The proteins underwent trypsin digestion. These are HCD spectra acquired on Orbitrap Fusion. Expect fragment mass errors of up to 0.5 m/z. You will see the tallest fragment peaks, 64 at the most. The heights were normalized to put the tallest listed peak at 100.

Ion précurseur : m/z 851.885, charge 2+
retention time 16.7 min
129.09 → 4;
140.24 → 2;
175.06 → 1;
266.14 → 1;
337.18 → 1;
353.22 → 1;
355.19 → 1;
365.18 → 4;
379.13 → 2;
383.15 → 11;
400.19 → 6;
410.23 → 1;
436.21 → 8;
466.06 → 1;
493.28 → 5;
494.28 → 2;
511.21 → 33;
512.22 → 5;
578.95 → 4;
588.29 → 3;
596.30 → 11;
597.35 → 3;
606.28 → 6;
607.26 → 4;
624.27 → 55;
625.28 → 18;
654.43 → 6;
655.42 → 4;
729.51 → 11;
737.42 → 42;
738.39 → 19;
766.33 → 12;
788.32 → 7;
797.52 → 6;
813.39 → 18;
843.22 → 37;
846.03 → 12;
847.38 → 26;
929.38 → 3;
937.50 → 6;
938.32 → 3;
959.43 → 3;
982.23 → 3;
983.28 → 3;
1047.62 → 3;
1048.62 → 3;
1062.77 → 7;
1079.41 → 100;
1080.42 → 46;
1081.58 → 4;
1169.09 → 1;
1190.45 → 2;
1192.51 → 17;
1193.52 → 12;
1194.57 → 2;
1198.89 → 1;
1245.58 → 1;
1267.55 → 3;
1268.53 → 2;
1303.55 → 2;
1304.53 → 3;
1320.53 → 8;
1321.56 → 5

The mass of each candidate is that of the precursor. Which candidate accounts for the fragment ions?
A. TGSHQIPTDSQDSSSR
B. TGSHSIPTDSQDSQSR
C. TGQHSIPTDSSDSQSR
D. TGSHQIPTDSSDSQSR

A (TGSHQIPTDSQDSSSR). Match counts for b and y ions: 14 for A, 6 for B, 9 for C and 12 for D.

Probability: 0.99
Ion assignments:
1079.41 y10
624.27 b6
1080.42 y10 iso1
843.22 precursor-H2O++
511.21 b5
625.28 b6 iso1
1192.51 y11
766.33 y7
1193.52 y11 iso1
383.15 b4
596.30 a6
729.51 y13++
1320.53 y12
436.21 y4
937.50 b9
606.28 b6-H2O
493.28 b5-H2O
512.22 b5 iso1
1321.56 y12 iso1
365.18 b4-H2O
938.32 b9 iso1
1267.55 b12
1303.55 y12-NH3
1268.53 b12 iso1
175.06 y1